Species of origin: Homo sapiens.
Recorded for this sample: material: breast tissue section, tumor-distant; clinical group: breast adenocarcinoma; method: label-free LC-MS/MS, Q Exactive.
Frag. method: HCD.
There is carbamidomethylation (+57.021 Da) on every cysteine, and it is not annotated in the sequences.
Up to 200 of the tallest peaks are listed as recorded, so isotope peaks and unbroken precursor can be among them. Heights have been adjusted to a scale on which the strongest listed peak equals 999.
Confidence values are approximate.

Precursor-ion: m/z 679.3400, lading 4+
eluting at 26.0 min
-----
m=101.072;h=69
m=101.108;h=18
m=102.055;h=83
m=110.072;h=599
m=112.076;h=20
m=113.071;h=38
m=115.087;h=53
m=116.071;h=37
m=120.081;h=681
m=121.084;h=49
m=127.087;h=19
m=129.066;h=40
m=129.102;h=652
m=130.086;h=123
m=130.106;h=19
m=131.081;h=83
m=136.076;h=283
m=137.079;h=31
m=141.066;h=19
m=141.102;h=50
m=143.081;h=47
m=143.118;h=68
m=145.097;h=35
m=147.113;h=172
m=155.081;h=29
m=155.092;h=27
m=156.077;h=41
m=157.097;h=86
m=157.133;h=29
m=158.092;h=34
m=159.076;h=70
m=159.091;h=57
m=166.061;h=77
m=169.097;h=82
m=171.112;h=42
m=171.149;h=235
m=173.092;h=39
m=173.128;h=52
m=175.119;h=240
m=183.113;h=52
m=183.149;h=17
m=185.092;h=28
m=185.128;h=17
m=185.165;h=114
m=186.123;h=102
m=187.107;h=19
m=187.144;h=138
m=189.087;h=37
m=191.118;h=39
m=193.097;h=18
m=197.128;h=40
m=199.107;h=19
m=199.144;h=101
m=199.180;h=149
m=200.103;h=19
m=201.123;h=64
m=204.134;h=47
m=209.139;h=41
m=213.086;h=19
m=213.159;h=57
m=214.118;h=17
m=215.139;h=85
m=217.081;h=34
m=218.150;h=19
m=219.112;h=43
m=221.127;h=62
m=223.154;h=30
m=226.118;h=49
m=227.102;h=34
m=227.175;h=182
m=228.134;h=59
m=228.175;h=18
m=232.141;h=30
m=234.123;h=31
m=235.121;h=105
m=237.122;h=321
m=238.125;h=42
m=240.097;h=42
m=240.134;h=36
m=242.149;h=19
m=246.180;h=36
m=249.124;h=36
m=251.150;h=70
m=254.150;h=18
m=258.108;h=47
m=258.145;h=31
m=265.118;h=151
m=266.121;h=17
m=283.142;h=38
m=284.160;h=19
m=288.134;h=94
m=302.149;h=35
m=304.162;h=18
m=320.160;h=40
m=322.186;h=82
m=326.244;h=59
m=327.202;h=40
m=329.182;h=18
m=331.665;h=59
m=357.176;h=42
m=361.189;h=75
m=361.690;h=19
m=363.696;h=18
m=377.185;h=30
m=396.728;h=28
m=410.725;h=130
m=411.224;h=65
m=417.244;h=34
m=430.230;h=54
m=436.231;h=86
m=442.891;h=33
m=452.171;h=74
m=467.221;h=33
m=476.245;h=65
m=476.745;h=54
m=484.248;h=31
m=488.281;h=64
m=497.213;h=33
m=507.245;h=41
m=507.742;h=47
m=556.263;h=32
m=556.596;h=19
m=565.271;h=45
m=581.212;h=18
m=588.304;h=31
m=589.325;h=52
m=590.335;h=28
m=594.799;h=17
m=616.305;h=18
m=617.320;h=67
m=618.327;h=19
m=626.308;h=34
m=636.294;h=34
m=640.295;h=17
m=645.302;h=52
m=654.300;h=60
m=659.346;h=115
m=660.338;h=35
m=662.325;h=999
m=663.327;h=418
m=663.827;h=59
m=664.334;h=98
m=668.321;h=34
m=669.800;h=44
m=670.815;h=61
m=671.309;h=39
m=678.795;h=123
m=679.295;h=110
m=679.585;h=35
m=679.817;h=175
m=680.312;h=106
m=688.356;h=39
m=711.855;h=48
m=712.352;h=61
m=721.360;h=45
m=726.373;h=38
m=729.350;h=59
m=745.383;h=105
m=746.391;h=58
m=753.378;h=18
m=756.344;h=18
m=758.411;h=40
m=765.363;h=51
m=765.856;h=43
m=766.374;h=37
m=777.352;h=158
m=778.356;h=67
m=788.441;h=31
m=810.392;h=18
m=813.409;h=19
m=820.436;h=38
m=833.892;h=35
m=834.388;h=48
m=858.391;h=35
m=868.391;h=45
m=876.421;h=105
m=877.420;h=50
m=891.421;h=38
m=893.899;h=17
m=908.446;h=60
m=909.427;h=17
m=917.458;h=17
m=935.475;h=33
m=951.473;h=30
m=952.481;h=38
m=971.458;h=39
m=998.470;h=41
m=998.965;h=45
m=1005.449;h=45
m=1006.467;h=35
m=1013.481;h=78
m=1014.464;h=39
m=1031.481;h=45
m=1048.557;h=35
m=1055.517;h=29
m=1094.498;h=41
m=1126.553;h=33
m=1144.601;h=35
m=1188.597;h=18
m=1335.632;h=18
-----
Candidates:
1) KGTFATLSELHCDKLHVDPENFR (very high, 99%)
Modified residues: only the fixed ones
Calculated mass: 2713.3282 Da
Precursor mass error: +1.0 ppm
Explained intensity: 34%
Protein's organism: Homo sapiens
Order not fixed by the main ion series: K1-G2, T3-L7, S8-E9, C12-K14
Peaks accounted for:
mz,ion
101.108,a1
102.055,imm E
110.072,imm H
120.081,imm F
121.084,imm F isotope
158.092,y1-NH3
169.097,b2-NH3
175.119,y1
186.123,b2
283.142,y4²⁺
302.149,internal TFA-H2O
320.160,internal TFA
322.186,y2
331.665,y5²⁺
436.231,y3
467.221,internal SELH
507.245,y8²⁺
507.742,y8²⁺ isotope
556.263,y13³⁺
556.596,y13³⁺ isotope
565.271,y4
645.302,y5-NH3
662.325,y5
663.327,y5 isotope
664.334,y5 2nd isotope
765.363,y12²⁺
777.352,y6
778.356,y6 isotope
833.892,y13²⁺
834.388,y13²⁺ isotope
876.421,y7
877.420,y7 isotope
935.475,b9
998.470,y16²⁺
998.965,y16²⁺ isotope
1013.481,y8
1048.557,b10
1126.553,y9